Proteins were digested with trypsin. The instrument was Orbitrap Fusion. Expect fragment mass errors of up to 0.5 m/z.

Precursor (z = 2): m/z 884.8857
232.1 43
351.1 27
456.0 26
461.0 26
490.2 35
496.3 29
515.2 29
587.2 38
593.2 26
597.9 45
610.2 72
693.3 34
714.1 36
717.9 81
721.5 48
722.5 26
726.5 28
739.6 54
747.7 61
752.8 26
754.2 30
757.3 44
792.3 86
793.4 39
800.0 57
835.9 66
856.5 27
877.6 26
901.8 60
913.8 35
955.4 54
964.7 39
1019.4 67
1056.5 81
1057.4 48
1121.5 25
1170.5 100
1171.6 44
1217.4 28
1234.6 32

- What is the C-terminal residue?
  R (arginine).

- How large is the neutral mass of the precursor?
  Neutral mass: 1767.757 Da; formula: (m/z − 1.00728) × 2.

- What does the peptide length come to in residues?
  Length: 15 residues.

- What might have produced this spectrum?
  SADNFNTYVM(ox)NTYGR
Est. probability: 0.99

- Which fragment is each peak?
  * 232.1 = y2
* 496.3 = y4
* 593.2 = y5-NH3
* 610.2 = y5
* 757.3 = y6
* 856.5 = y7
* 1019.4 = y8
* 1217.4 = y10-NH3
* 1234.6 = y10

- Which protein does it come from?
  Acetylornithine aminotransferase (argD, Q111I1), residues 21 to 35.